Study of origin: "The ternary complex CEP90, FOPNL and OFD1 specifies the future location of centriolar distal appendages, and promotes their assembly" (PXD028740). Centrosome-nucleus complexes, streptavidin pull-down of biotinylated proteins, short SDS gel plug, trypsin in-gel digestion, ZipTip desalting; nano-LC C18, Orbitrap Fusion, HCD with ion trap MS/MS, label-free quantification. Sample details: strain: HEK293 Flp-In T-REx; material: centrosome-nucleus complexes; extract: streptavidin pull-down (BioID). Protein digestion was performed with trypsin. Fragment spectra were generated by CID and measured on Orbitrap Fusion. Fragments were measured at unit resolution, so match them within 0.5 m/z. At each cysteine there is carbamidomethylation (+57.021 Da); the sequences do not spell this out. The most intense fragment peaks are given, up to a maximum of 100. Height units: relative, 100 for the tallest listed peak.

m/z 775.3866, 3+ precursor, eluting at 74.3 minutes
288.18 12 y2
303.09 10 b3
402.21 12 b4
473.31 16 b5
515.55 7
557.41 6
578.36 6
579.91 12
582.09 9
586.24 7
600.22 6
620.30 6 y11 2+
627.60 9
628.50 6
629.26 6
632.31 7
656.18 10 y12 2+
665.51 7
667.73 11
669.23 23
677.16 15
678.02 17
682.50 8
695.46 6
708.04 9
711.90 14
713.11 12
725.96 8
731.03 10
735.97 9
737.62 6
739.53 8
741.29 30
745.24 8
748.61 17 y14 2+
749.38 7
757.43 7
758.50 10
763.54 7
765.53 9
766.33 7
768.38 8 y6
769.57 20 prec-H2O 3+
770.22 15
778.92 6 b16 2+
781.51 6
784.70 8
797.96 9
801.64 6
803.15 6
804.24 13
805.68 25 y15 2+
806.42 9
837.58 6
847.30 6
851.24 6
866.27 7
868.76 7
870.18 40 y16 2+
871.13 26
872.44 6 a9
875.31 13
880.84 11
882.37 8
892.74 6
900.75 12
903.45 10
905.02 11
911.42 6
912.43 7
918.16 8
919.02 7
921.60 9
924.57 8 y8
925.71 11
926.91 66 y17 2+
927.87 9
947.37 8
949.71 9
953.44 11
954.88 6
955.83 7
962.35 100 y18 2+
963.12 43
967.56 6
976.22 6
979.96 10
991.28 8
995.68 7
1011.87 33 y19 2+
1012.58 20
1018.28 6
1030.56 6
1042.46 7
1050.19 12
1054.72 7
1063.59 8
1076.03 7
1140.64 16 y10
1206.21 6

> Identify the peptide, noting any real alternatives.
#1 SSQVALENANAVSEGVVHEDLR - 99%

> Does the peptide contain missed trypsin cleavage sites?
Missed cleavages: none.

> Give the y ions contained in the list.
y2, y6, y8, y10, y11, y12, y14, y15, y16, y17, y18 and y19.

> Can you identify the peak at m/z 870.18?
m/z 870.18 represents y16 2+, namely the last 16 residues (ENANAVSEGVVHEDLR), charge 2+.

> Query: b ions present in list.
b3, b4, b5 and b16.